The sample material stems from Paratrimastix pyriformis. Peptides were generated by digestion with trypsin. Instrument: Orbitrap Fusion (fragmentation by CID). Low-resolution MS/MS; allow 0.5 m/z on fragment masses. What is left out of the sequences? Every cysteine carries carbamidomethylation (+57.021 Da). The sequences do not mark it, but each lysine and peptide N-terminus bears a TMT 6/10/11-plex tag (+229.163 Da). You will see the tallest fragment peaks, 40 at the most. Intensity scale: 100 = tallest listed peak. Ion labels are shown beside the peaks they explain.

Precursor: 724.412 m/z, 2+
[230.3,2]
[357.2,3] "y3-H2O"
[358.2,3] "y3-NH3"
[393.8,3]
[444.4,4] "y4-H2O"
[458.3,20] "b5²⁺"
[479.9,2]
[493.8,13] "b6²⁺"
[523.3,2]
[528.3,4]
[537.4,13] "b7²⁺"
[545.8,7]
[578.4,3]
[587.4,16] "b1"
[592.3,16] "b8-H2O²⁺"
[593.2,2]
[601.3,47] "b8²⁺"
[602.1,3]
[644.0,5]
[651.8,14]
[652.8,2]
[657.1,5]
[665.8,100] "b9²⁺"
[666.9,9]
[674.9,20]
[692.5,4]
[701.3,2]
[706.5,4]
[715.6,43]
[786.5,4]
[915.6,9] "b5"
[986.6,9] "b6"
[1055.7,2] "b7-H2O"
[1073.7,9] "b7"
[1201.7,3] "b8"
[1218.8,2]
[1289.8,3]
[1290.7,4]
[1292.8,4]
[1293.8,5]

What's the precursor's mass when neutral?
The neutral mass is 1446.809 Da, from (m/z − 1.00728) × 2.

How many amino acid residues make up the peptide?
The peptide is 10 residues long.

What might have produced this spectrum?
  KGAAEASQEV [0.99]

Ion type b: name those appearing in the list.
b1, b5, b6, b7, b8 and b9.

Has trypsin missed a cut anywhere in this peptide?
1 in total, after K1.

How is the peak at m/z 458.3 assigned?
m/z: 458.3 | Ion: b5²⁺ | Description: the first 5 residues (KGAAE), charge 2+